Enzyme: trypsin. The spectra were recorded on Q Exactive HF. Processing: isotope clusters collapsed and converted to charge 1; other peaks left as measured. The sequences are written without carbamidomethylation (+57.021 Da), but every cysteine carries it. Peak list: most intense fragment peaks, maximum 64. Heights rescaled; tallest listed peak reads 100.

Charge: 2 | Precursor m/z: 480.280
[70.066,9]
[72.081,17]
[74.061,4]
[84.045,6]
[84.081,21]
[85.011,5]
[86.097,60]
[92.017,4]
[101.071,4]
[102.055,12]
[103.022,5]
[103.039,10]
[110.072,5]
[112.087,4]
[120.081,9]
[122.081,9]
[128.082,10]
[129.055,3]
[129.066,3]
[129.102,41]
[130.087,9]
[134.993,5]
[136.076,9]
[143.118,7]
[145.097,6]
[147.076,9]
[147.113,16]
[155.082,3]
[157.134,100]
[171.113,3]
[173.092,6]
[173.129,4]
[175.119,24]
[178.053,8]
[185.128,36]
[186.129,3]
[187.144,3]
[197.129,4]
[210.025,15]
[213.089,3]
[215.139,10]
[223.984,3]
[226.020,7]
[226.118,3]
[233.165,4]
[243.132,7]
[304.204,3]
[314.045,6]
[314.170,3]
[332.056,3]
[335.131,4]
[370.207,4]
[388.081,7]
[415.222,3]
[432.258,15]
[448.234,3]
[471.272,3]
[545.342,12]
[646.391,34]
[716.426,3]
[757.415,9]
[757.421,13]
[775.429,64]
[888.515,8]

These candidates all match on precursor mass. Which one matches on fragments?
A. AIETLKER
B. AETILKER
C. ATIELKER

A, which is AIETLKER. How many b and y ions does each candidate match? 9 for A, 5 for B and 6 for C.

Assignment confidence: 99%
Peak assignments: Imm-T = 74.061; Imm-E-18 = 84.045; Imm-K-17 = 84.081; Imm-L/I = 86.097; Imm-E = 102.055; Imm-R-17 = 112.087; a2 = 157.134; y1 = 175.119; b2 = 185.128; internal TL-28 = 187.144; internal TL-18 = 197.129; internal TL = 215.139; internal IE = 243.132; b3 = 314.170; b4 = 415.222; y3 = 432.258; prec-18^2 = 471.272; y4 = 545.342; y5 = 646.391; y6-18 = 757.421; y6 = 775.429; y7 = 888.515